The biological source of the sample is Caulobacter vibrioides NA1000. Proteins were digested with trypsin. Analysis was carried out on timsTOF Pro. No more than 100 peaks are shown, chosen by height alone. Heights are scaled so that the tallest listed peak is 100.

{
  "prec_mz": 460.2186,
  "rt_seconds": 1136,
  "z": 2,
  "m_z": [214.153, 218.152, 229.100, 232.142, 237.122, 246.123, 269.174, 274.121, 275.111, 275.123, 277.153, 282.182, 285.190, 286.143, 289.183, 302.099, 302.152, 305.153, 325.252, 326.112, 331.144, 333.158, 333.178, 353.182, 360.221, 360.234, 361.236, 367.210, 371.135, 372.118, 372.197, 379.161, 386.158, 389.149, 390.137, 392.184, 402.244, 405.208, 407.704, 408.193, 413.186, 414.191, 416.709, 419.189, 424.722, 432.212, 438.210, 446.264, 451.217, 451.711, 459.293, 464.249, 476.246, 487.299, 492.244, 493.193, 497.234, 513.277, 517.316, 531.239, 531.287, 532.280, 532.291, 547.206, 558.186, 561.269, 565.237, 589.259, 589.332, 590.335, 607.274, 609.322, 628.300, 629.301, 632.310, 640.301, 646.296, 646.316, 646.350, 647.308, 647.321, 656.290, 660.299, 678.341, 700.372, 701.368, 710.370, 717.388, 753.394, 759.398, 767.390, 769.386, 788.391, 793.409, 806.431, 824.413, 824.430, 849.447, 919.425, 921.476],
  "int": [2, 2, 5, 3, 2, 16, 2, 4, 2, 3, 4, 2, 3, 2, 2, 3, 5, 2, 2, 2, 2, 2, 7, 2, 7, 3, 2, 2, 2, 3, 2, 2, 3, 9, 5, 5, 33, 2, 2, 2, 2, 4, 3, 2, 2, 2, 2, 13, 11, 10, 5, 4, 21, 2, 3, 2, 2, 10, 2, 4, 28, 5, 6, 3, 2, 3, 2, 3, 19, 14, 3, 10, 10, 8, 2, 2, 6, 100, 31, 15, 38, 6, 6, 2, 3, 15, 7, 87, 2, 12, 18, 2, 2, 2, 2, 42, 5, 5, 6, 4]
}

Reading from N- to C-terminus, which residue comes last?
The residue is arginine (R).

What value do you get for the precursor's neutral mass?
918.423 Da, where the mass equals 2 times (m/z − 1.00728).

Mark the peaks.
232.142  y2+ +GR
402.244  y4+ +GL
531.287  y5+ +E
646.316  y6+ +D
759.398  y7+ +L
274.121  b2+ +C(cam)L
389.149  b3+ +D
513.277  y5-H2O+
628.300  y6-H2O+
371.135  b3-H2O+
246.123  a2+
451.217  parent-H2O++
451.711  parent-NH3++
919.425  parent+
302.099  internal DEG
532.291  y5+ isotope
629.301  y6-H2O+ isotope
647.321  y6+ isotope

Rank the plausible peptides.
C(cam)LDEGLGR (99%)
Likely interfering peptide: AMAGLAETR [z=2] - b4+ 331.144, y3+ 405.208, y4+ 476.246, y5+ 589.332, y6+ 646.350, y7+ 717.388